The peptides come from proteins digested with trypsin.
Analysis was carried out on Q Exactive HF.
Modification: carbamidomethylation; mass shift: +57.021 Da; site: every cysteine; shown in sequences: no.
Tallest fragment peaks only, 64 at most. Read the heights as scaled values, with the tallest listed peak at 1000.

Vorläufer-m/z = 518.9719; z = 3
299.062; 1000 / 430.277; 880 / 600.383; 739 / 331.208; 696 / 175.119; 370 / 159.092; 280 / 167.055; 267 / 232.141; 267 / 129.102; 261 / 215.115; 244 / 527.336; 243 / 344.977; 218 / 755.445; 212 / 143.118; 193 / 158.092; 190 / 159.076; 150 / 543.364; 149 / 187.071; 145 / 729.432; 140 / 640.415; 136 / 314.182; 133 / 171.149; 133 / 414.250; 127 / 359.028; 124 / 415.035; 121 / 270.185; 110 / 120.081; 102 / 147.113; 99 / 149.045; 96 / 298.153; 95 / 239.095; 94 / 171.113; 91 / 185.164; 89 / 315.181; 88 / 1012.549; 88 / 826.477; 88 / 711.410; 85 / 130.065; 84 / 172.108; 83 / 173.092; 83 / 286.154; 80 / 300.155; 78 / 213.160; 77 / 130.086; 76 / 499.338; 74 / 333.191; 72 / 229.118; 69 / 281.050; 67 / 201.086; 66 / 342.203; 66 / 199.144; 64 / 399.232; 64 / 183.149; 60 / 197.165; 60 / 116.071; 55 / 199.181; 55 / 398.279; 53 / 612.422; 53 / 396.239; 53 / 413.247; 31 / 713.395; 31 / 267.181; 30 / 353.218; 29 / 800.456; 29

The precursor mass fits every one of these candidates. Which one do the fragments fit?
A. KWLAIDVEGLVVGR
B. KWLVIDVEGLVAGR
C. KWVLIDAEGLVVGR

KWVLIDAEGLVVGR, choice C. Match counts for b and y ions: 11 for A, 8 for B and 16 for C.

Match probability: 0.99
Fragment matches:
internal GL-CO: 143.118
b2^2: 158.092
internal DA-CO: 159.076
imm(W): 159.092
internal GL: 171.113
internal VV-CO: 171.149
internal AE-CO: 173.092
y1: 175.119
internal VL-CO: 185.164
internal DA: 187.071
internal VV: 199.144
internal AE: 201.086
internal VL: 213.160
y2-NH3: 215.115
internal ID: 229.118
y2: 232.141
internal WV: 286.154
b2-NH3: 298.153
internal IDA: 300.155
y3-NH3: 314.182
b2: 315.181
y3: 331.208
internal LID: 342.203
b3-H2O: 396.239
y4-NH3: 413.247
b3: 414.250
y4: 430.277
a4: 499.338
b4: 527.336
y5: 543.364
y6: 600.383
a5: 612.422
b5: 640.415
y7-H2O: 711.410
y7: 729.432
b6: 755.445
y8: 800.456
b7: 826.477
b9: 1012.549